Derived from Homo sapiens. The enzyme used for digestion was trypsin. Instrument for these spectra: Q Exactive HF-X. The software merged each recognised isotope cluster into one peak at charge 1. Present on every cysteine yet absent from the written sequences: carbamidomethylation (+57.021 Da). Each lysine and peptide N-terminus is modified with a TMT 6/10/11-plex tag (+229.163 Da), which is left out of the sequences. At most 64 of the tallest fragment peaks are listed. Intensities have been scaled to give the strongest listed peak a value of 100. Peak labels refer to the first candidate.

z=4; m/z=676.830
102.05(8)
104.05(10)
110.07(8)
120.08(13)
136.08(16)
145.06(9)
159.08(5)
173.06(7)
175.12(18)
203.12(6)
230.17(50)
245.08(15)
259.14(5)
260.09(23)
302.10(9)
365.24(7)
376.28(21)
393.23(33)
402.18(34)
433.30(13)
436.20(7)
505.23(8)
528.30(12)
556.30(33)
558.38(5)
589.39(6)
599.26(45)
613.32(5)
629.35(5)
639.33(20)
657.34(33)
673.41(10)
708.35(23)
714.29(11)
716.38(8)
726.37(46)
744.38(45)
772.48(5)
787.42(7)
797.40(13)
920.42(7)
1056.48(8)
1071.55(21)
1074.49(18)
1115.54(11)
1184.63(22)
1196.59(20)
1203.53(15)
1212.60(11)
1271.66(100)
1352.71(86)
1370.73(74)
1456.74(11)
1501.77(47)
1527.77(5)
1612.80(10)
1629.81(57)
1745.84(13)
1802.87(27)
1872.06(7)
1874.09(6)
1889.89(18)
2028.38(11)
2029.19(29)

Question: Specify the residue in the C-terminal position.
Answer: Arginine, written R.

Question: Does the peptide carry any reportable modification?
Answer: No, none to report.

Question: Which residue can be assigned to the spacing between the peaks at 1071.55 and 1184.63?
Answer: The residue mass of leucine or isoleucine (L/I) is 113.08, which matches the gap of 113.08.

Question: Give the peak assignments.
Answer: {"175.12": "y(1)+ +R", "436.20": "y(3)+ +CT", "599.26": "y(4)+ +Y", "714.29": "y(5)+ +D", "1071.55": "y(6)+ +K", "1184.63": "y(7)+ +L", "1271.66": "y(8)+ +S", "1370.73": "y(9)+ +V", "1501.77": "y(10)+ +M", "1745.84": "y(12)+ +DE", "1802.87": "y(13)+ +G", "1889.89": "y(14)+ +S", "393.23": "b(1)+ +Y", "556.30": "b(2)+ +Y", "657.34": "b(3)+ +T", "744.38": "b(4)+ +S", "1074.49": "b(8)+", "1203.53": "b(9)+ +E", "259.14": "y(2)-NH3+", "1352.71": "y(9)-H2O+", "1612.80": "y(11)-H2O+", "639.33": "b(3)-H2O+", "726.37": "b(4)-H2O+", "797.40": "b(5)-H2O+", "1056.48": "b(8)-H2O+", "365.24": "a(1)+", "528.30": "a(2)+", "629.35": "a(3)+", "716.38": "a(4)+", "145.06": "int. SG", "159.08": "int. SA", "173.06": "int. GD", "245.08": "int. DE", "260.09": "int. SGD", "302.10": "int. GDE", "558.38": "int. SLK", "673.41": "int. SLKD", "102.05": "imm(E)", "104.05": "imm(M)", "136.08": "imm(Y)", "230.17": "whole tag"}

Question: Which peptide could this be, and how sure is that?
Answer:
1) YYTSASGDEMVSLKDYCTR (99%)

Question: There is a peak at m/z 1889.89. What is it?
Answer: m/z 1889.89 is labelled y(14)+, which refers to the last 14 residues (SGDEMVSLKDYCTR), charge 1+.

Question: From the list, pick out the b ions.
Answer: b1, b2, b3, b4, b8 and b9.